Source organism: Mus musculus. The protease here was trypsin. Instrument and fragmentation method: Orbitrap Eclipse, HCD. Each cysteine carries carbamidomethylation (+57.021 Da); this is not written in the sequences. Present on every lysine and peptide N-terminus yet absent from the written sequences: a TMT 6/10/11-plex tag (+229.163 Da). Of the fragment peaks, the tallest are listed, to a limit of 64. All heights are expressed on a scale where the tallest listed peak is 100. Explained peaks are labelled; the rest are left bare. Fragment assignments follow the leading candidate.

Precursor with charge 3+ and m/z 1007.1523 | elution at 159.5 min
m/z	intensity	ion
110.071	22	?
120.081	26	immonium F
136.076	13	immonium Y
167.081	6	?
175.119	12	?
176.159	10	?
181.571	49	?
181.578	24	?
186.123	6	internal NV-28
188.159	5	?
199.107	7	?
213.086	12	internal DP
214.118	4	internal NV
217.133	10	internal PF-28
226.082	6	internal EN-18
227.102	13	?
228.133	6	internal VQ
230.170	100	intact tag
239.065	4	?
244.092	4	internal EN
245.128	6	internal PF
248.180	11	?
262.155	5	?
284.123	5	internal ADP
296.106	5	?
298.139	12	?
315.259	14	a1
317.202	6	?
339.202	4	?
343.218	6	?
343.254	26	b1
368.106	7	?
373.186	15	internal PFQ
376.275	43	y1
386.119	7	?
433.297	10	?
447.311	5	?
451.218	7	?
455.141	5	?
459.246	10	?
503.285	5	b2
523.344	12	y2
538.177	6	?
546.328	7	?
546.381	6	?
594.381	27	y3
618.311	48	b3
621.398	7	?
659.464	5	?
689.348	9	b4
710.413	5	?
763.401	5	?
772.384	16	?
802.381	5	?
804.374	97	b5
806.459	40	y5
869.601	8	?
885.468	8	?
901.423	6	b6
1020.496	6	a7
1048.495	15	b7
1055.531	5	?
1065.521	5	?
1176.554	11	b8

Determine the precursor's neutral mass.
Neutral mass: 3018.435 Da; formula: (m/z − 1.00728) × 3.

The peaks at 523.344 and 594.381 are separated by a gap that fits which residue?
The gap is 71.037, which matches alanine (A), residue mass 71.037.

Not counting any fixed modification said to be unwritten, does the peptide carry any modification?
Modifications to report: none.

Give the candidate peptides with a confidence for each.
ICDADPFQMENVQCYLPDAFK (99%)

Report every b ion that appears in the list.
b1, b2, b3, b4, b5, b6, b7 and b8.

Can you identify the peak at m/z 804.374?
The identity of the m/z 804.374 peak is b5: the first 5 residues (ICDAD), charge 1+.

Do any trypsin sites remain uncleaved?
No missed cleavages.

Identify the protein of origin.
Adhesion G protein-coupled receptor L1 (Adgrl1, Q80TR1), residues 70 to 90.